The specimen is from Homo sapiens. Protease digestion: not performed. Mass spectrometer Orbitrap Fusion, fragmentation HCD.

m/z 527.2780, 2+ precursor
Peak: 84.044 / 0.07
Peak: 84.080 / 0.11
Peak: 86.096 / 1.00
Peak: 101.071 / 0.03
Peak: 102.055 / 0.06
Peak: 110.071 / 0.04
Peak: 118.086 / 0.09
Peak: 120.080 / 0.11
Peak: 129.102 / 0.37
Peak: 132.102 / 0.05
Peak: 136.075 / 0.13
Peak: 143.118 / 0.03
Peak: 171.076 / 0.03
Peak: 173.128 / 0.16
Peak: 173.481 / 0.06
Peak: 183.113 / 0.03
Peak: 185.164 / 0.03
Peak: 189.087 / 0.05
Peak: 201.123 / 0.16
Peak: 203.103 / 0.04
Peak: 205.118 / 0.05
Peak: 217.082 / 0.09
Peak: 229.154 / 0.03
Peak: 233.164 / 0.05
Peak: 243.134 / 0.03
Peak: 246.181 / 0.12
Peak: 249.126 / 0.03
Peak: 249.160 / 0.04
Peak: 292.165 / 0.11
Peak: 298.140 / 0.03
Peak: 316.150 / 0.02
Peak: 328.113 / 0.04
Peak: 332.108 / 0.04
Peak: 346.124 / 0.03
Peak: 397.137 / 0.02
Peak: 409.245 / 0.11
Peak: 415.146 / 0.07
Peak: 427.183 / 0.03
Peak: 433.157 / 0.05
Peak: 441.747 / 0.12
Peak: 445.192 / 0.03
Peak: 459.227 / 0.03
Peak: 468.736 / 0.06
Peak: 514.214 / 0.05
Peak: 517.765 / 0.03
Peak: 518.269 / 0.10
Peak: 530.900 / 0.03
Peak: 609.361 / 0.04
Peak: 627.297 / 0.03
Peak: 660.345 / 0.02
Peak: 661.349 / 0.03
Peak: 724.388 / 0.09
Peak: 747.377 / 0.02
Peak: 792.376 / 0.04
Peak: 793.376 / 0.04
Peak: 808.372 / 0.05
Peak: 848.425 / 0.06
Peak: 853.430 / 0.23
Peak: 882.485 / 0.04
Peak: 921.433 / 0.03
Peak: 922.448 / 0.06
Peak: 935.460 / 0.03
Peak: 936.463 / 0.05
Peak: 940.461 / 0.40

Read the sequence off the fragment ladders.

Neutral precursor mass: 1052.541 Da, from m/z 527.2780 at charge 2+.

y-ion ladder, read starting at the C-terminus, from H2O plus a proton (19.018):
y1 118.086: +99.068 = V
y2 246.181: +128.095 = K
y3 409.245: +163.064 = Y
y5 609.361: +200.116 = a mass that would fit L/I + S, or T + V
y6 724.388: +115.027 = D
y7 853.430: +129.042 = E
y8 940.461: +87.031 = S
From the end of the y ladder to the whole peptide (MH+): 113.09 = L/I

Stepping through the b ions from the N-terminus, beginning from a proton (1.007):
b2 201.123: +200.116 = a mass that would fit L/I + S, or T + V
b4 445.192: +244.069 = a mass that would fit D + E, or M(+15.99) + P
b(n) 808.372: +363.180 = unidentified residues
b(n) 936.463: +128.091 = K
Delta mass, final b ion to full peptide (MH+ minus water): 99.08 = V

Combined: LSED<200.116>YKV. These steps give only the mass of each gap. Any L could be I.

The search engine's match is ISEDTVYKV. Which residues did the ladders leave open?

200.116: TV, 200.116 by calculation
Total: 1052.539 Da calculated, 1052.541 Da from the precursor.

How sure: very high
Fragment ions:
ion	m/z
imm. E-H2O	84.044
imm. K-NH3	84.080
imm. L/I	86.096
imm. E	102.055
y1+	118.086
imm. Y	136.075
a2+	173.128
b2-H2O+	183.113
int SE-CO	189.087
b2+	201.123
int SE	217.082
y2-NH3+	229.154
y2+	246.181
int YK	292.165
int DTV-H2O	298.140
int DTV	316.150
int EDT-H2O	328.113
int SED	332.108
int EDT	346.124
y3+	409.245
b4-H2O+	427.183
int SEDT	433.157
b4+	445.192
b8++	468.736
p-H2O++	518.269
y5+	609.361
b6-H2O+	627.297
y6+	724.388
b7+	808.372
y7+	853.430
y8-H2O+	922.448
b8+	936.463
y8+	940.461
Likely also present: RIFNESTSV, charge 2, m/z 526.77; its peaks: y2+ 205.118, b5+ 660.345, b6+ 747.377, b7+ 848.425, b8+ 935.460